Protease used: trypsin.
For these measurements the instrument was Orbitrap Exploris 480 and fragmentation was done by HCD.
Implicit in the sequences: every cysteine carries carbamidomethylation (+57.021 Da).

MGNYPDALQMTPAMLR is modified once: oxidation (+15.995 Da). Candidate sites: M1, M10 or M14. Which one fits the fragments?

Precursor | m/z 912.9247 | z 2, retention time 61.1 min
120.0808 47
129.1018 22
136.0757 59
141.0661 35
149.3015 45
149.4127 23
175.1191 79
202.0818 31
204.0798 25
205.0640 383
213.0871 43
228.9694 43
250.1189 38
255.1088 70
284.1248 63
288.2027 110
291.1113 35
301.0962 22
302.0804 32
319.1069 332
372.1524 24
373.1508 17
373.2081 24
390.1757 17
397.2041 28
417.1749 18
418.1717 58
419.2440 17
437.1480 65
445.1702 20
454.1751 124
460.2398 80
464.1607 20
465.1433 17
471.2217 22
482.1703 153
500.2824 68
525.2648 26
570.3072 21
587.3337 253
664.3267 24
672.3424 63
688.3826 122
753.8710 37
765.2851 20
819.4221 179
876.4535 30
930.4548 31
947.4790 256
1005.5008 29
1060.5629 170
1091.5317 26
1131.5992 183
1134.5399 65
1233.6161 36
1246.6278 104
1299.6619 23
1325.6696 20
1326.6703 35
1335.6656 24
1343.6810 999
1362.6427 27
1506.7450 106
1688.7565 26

The signal assigned to b_2 at 205.0640, b_3 at 319.1069 and y_12 at 1343.6810 is compatible with M1 and not with M10. Compatible with b_2 at 205.0640, b_3 at 319.1069 and y_12 at 1343.6810: M1. Not compatible: M14. The modified residue is M1: M(ox)GNYPDALQMTPAMLR.

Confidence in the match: secure
Ion assignments: y_1 = 175.1191, y_2 = 288.2027, y_3 = 419.2440, y_5 = 587.3337, y_6 = 688.3826, y_7 = 819.4221, y_8 = 947.4790, y_9 = 1060.5629, y_10 = 1131.5992, y_11 = 1246.6278, y_12 = 1343.6810, y_12(2+) = 672.3424, y_13 = 1506.7450, y_13(2+) = 753.8710, b_2 = 205.0640, b_3 = 319.1069, b_4 = 482.1703, b_7 = 765.2851, y_5-NH3 = 570.3072, y_8-NH3 = 930.4548, y_12-H2O = 1325.6696, b_2-CH4SO = 141.0661, b_3-CH4SO = 255.1088, b_3-H2O = 301.0962, b_3-NH3 = 302.0804, b_4-CH4SO = 418.1717, b_4-H2O = 464.1607, b_4-NH3 = 465.1433, a_3 = 291.1113, a_4 = 454.1751, internal PD = 213.0871, internal PDA = 284.1248, internal PDALQ = 525.2648, imm Y = 136.0757
Another precursor seems to contribute: NSSTVMIADIQGFPTDK/2 at m/z 912.45, with b_2 = 202.0818, y_4 = 460.2398, y_6 = 664.3267, y_10 = 1091.5317, y_12 = 1335.6656